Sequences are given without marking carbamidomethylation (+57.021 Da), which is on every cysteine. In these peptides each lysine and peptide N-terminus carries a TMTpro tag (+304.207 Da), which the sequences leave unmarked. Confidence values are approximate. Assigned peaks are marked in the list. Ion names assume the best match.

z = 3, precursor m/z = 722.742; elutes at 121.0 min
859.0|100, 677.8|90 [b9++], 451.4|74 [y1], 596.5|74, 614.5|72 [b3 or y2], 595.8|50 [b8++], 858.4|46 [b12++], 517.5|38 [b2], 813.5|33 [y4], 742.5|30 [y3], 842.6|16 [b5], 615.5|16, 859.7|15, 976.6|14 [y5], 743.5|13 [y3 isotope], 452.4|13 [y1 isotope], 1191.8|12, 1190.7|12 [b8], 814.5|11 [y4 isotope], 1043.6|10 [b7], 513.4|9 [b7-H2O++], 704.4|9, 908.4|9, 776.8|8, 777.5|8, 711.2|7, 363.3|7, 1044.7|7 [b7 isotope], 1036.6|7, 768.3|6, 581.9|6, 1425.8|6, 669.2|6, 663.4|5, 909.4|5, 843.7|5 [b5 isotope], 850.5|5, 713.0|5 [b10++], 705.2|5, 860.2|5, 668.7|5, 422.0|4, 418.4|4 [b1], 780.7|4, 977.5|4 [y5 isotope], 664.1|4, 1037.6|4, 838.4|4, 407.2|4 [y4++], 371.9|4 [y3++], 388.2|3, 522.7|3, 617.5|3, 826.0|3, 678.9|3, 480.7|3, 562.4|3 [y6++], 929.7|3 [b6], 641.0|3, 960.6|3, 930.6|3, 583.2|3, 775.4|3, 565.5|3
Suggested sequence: LVPDLSNFYAQYK (prob. 0.99)
Chemical formula: C90[13C]14H158N18[15N]4O27; From protein: Succinate dehydrogenase [ubiquinone] iron-sulfur subunit, mitochondrial (Sdhb, Q9CQA3); Residues: 141-153; Organism: Mus musculus; Precursor neutral mass: 2165.204 Da; Peptide ends: one end was not made by the enzyme; Stretches of unproven order: P3-L5, Q11-Y12

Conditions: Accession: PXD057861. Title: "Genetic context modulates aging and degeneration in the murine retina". Taxonomy: Mus musculus. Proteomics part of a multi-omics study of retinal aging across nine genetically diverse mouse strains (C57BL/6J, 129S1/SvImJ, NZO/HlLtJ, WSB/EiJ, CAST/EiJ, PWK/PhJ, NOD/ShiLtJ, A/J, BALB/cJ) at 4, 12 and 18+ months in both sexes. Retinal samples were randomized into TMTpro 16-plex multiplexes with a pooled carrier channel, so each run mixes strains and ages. The sample: material: retina; mixed conditions: nine mouse strains at 4, 12 and 18 months, both sexes, plus pooled carrier channel. Protein digestion was performed with trypsin. Instrument: Orbitrap Eclipse, CID. Fragment masses are of low resolution, good to about 0.5 m/z.